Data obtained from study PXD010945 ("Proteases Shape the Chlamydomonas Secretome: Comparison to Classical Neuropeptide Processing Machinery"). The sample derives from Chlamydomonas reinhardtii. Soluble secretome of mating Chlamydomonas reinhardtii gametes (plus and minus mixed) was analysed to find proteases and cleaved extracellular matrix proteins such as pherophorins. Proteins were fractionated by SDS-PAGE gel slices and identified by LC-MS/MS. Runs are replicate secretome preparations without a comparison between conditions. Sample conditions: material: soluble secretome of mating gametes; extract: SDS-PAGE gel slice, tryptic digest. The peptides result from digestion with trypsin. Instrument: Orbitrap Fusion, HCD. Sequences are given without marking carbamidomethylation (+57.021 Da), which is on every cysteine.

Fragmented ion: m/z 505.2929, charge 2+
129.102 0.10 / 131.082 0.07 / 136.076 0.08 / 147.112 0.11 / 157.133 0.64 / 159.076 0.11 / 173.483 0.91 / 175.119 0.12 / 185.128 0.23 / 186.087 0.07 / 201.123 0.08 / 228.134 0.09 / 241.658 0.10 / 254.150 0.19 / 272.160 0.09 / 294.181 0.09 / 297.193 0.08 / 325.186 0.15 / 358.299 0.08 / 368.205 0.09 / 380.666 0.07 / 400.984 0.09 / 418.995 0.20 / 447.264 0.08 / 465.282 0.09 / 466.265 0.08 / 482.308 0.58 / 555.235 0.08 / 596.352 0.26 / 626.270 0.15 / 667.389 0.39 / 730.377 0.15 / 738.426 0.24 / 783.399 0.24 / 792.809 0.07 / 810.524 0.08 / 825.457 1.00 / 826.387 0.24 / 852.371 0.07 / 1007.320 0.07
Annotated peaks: 175.119 = y1; 482.308 = y4; 596.352 = y5; 667.389 = y6; 738.426 = y7; 825.457 = y8; 185.128 = b2; 272.160 = b3; 465.282 = y4-NH3; 254.150 = b3-H2O; 325.186 = b4-H2O; 157.133 = a2; 131.082 = internal-SA-CO; 159.076 = internal-SA; 186.087 = internal-AN; 201.123 = internal-LS
Candidate: ALSAANPPLR
Chance of being right: 99%
PTMs: none | Elemental formula: C44H76N14O13 | Error: -0.4 ppm | Share of listed intensity explained: 56% | Species: Chlamydomonas reinhardtii | Measured neutral mass: 1008.571 Da